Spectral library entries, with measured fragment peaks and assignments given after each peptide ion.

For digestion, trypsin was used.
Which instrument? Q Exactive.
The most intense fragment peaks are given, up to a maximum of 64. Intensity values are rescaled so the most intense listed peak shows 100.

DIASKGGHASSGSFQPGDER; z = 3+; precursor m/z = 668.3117
120.081 10 immonium F
129.102 9
141.102 3
156.102 3
175.119 13 y1
183.113 2
201.124 100 a2
207.112 2
216.135 2 SK internal
229.119 32 b2
270.109 4 PGD internal
287.136 12 y5^2
300.156 8 b3
304.162 69 y2
323.146 3 GGHA internal
342.159 3 y6-H2O^2
359.029 9
360.030 10
369.699 4
383.695 12 b8^2
405.217 7
419.212 3 b9^2
453.727 2 b10-H2O^2
462.727 3 b10^2
476.209 4 y4
510.277 10
538.276 14
556.238 7 y5-NH3
569.271 8 b13-H2O^2
573.262 68 y5
578.274 4 b13^2
607.297 2
609.308 4
637.810 3
660.323 2
683.311 3 y6-H2O
684.299 8 y6-NH3
696.351 2
701.322 8 y6
766.381 3 b8
808.874 4 y16^2
809.900 2
840.400 3
848.388 10 y7
852.393 7 y17^2
878.905 3 y18-H2O^2
887.909 10 y18^2
909.421 3
935.415 3 y8
992.440 4 y9
1079.477 13 y10
1166.510 16 y11
1202.566 2
1237.556 8 y12
Assignment confidence: confident, 99%

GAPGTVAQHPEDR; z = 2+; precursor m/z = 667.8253
129.102 8
155.082 20 PG internal
175.119 53 y1
212.105 8
238.118 33 PGT-H2O internal
239.094 6
256.129 46 PGT internal
290.146 33 y2
309.192 11
327.203 9
337.190 8
355.070 8
355.196 11 PGTV internal
359.028 59
398.239 9
426.236 10 PGTVA internal
443.262 7
476.238 7 y8^2
516.242 100 y4
554.288 7
555.273 10 y10^2
594.798 10 y11-H2O^2
595.792 8
603.798 55 y11^2
604.298 56 y11^2 isotope
653.301 69 y5
691.350 21
764.334 11 y6-NH3
781.359 30 y6
852.397 82 y7
951.470 27 y8
1053.519 8
1109.528 23 y10
Assignment confidence: confident, 99%

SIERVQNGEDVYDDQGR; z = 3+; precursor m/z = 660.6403
126.055 6
127.039 18
136.075 37 immonium Y
145.049 9
162.077 5
173.128 81 a2
175.119 19 y1
187.059 8
187.107 17
201.123 10 b2
204.086 4
205.070 17
226.119 4
232.141 5 y2
301.115 5 NGE internal
343.171 5 y3-NH3
360.198 53 y3
475.225 44 y4
486.267 6 b4
590.254 51 y5
601.377 21
642.382 9
713.394 22 b6
736.283 6 y6-NH3
753.316 100 y6
827.433 15 b7
852.384 19 y7
881.391 6 y15-H2O^2
884.456 9 b8
890.394 8 y15^2
928.410 19
967.416 27 y8
985.513 6
1013.499 9 b9
1111.501 7 b10-NH3
1128.529 57 b10
Assignment confidence: confident, 99%